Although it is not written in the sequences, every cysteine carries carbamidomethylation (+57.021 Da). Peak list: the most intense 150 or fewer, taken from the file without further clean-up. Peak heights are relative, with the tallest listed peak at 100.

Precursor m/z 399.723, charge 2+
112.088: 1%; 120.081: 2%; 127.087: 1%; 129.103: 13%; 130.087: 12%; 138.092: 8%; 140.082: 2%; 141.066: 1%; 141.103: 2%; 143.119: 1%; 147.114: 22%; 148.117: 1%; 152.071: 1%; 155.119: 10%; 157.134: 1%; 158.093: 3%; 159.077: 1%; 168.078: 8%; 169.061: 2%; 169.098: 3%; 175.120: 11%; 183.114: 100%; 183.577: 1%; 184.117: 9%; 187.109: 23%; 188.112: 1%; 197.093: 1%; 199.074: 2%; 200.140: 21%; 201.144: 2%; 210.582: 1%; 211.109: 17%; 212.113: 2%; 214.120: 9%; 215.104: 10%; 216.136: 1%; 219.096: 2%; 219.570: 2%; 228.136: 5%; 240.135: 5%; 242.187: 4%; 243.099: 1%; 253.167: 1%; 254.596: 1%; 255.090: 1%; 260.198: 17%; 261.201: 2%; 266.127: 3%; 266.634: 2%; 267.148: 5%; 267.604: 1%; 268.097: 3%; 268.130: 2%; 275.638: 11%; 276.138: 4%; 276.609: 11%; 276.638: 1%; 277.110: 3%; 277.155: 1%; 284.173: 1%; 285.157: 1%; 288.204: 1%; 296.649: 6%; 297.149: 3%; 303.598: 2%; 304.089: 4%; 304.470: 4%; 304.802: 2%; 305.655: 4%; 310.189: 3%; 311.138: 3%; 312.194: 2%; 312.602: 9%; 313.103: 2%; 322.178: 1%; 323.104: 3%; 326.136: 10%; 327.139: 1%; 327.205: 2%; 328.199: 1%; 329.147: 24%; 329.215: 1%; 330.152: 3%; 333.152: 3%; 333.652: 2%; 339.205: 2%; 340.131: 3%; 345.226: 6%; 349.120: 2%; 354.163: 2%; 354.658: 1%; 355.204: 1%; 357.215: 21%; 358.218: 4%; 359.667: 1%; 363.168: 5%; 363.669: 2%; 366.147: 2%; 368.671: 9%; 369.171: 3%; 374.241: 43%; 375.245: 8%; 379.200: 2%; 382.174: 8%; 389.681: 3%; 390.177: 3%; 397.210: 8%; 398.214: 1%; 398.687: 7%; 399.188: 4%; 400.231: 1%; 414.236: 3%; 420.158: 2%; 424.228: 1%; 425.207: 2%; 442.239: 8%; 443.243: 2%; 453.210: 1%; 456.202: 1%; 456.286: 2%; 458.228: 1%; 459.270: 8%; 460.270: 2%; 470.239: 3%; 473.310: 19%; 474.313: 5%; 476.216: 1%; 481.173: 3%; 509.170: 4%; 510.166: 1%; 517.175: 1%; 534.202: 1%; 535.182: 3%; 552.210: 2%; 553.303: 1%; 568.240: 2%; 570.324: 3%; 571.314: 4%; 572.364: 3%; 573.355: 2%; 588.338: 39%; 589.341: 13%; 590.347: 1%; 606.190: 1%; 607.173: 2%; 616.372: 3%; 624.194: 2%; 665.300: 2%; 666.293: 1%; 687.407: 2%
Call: [Gln->pyro-Glu]-QVDVNIK, high
Mods: cyclisation to pyroglutamate on the N-terminus; Cleavages seen: 6 of 6; Source protein: UBX domain-containing protein 2A (UBXN2A, P68543); Protein positions: 60-66; Organism: Homo sapiens; Precursor neutral mass: 797.431 Da
Fragment ions: y1 = 147.114, y2 = 260.198, y3 = 374.241, y4 = 473.310, y5 = 588.338, y6 = 687.407, b2 = 211.109, b3 = 326.136, b4 = 425.207, y1-H2O = 129.103, y1-NH3 = 130.087, y2-H2O = 242.187, y3-NH3 = 357.215, y4-NH3 = 456.286, y5-H2O = 570.324, y5-NH3 = 571.314, a2 = 183.114, a4 = 397.210, VD-CO internal = 187.109, NI-CO internal = 200.140, VN internal = 214.120, VD internal = 215.104, NI internal = 228.136, VNI internal = 327.205, DVN internal = 329.147, y1 iso1 = 148.117, a2 iso1 = 184.117, VD-CO internal iso1 = 188.112, NI-CO internal iso1 = 201.144, b2 iso1 = 212.113, y2 iso1 = 261.201, b3 iso1 = 327.139, DVN internal iso1 = 330.152, y3-NH3 iso1 = 358.218, y3 iso1 = 375.245, a4 iso1 = 398.214, y4 iso1 = 474.313, y5 iso1 = 589.341, y5 iso2 = 590.347

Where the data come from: In terms of species, the sample is from Homo sapiens. Peptides were produced with trypsin as the protease. Fragmentation = HCD.